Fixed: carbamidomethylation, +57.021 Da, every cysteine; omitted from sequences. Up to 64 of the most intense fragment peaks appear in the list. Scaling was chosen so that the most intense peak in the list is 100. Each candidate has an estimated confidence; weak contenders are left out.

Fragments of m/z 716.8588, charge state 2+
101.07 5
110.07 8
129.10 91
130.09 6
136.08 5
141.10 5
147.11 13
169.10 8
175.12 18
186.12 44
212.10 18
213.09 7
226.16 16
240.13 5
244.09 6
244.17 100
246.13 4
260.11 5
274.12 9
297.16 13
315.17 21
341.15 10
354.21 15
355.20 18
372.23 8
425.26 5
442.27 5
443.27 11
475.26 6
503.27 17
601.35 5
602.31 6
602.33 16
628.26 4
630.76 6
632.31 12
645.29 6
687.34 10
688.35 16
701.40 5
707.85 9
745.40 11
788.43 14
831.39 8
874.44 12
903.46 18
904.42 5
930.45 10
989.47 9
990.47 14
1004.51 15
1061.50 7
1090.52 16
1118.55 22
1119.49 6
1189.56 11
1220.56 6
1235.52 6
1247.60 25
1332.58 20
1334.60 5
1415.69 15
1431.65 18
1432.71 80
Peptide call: GKENTDSVVMQPK [0.99]
Molecular formula: C59H101N17O22S
Mass error: +0.2 ppm
Backbone bonds with an ion: 12 of 12
Protein: CCAAT/enhancer-binding protein zeta (Cebpz, P53569)
Position in protein: 770-782
Organism: Mus musculus
Observed mass: 1431.703 Da
Residues the ladder does not order: none
Matched peaks: 101.07 is immonium Q, 129.10 is y1-H2O, 130.09 is y1-NH3, 147.11 is y1, 169.10 is b2-NH3, 186.12 is b2, 226.16 is y2-H2O, 244.09 is int EN, 244.17 is y2, 260.11 is int MQ, 297.16 is b3-H2O, 315.17 is b3, 354.21 is y3-H2O, 355.20 is y3-NH3, 372.23 is y3, 503.27 is y4, 602.33 is y5, 628.26 is b6-NH3, 645.29 is b6, 688.35 is y12^2, 701.40 is y6, 707.85 is precursor-H2O^2, 788.43 is y7, 831.39 is b8, 903.46 is y8, 930.45 is b9, 1004.51 is y9, 1061.50 is b10, 1118.55 is y10, 1189.56 is b11, 1247.60 is y11, 1432.71 is precursor

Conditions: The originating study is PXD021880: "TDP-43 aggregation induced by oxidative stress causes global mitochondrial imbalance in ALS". The origin of the sample is Mus musculus. The protease here was trypsin. Instrument for these spectra: Q Exactive HF. Fragment peaks have been charge-reduced to 1+ wherever their charge could be determined.